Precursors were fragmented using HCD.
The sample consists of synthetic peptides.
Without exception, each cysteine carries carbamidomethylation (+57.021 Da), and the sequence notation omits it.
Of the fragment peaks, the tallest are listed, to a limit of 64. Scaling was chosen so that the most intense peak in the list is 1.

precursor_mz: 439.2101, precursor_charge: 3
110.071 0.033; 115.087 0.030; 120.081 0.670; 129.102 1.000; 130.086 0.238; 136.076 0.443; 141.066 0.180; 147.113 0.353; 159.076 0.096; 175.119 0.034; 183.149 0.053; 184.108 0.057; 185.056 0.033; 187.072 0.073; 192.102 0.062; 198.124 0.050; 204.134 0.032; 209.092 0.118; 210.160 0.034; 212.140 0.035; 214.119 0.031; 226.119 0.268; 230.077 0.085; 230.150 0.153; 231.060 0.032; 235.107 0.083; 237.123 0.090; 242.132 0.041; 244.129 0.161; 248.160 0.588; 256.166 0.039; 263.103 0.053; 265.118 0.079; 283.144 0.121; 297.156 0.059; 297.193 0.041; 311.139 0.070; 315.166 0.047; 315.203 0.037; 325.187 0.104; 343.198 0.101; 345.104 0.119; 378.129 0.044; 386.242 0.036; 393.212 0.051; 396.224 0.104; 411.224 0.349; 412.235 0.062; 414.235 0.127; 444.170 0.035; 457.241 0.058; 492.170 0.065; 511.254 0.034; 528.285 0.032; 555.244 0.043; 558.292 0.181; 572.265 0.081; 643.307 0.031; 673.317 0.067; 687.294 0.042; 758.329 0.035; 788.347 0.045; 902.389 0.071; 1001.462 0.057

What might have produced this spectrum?
ADKVNDDFYTK, 0.99

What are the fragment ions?
129.102 [y1-H2O+], 120.081 [imm. F], 248.160 [y2+], 136.076 [imm. Y], 147.113 [y1+], 411.224 [y3+], 130.086 [y1-NH3+], 558.292 [y4+], 244.129 [int DK], 230.150 [y2-H2O+], 414.235 [b4+], 283.144 [int FY-CO], 345.104 [int NDD], 396.224 [b4-H2O+], 343.198 [int DKV], 159.076 [a2+], 237.123 [int YT-CO], 230.077 [int ND], 235.107 [int DF-CO], 265.118 [int YT], 187.072 [b2+], 902.389 [y7+], 311.139 [int FY], 673.317 [y5+], 492.170 [int NDDF], 297.156 [b3-H2O+], 457.241 [int DKVN], 1001.462 [y8+], 263.103 [int DF], 393.212 [y3-H2O+], 315.166 [b3+], 788.347 [y6+], 378.129 [int DDF], 386.242 [a4+], 444.170 [int VNDD], 758.329 [b7+], 511.254 [b5-NH3+], 231.060 [int DD], 214.119 [int VN], 643.307 [b6+]

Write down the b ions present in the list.
b2, b3, b4, b6 and b7.